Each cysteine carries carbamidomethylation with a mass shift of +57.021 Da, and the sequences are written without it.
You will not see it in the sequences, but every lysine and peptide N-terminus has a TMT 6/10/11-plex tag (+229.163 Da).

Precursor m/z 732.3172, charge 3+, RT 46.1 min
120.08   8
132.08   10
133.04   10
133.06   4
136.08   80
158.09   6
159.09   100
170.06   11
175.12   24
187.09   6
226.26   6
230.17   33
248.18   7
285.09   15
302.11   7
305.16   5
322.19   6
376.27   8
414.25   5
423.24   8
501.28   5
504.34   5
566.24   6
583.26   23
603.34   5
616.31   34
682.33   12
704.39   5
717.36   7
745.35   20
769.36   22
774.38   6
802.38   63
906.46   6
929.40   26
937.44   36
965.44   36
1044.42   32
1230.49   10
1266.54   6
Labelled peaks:
175.12  y1 +R
322.19  y2 +F
423.24  y3 +T
583.26  y4 +C
682.33  y5 +V
769.36  y6 +S
929.40  y7 +C
1044.42  y8 +D
1230.49  y9 +W
414.25  b2 +PS
501.28  b3 +S
616.31  b4 +D
745.35  b5 +E
802.38  b6 +G
965.44  b7 +Y
1266.54  b9 +WD
158.09  y1-NH3
305.16  y2-NH3
566.24  y4-NH3
717.36  a5
774.38  a6
937.44  a7
302.11  internal-WD
120.08  immonium F
133.04  immonium C(cam)
136.08  immonium Y
159.09  immonium W
230.17  tag ion
Call: PSSDEGYWDCSVCTFR
Posterior probability: 99%
Calculated monoisotopic mass: 2193.9298 Da | Precursor error: -0.0 ppm | Share of listed intensity explained: 88% | Bonds covered: 14 of 15 | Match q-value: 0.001 | Species: Homo sapiens | Order taken from the database: P1-S2

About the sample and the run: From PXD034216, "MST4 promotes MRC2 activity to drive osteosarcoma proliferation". The sample was obtained from Homo sapiens. Recorded for this sample: strain: SaOS-2; material: osteosarcoma cells; tmt mix: MST4 overexpression and empty vector control, three replicates each. The proteins were cleaved with trypsin. Fragmentation by HCD; spectra measured on Orbitrap Fusion.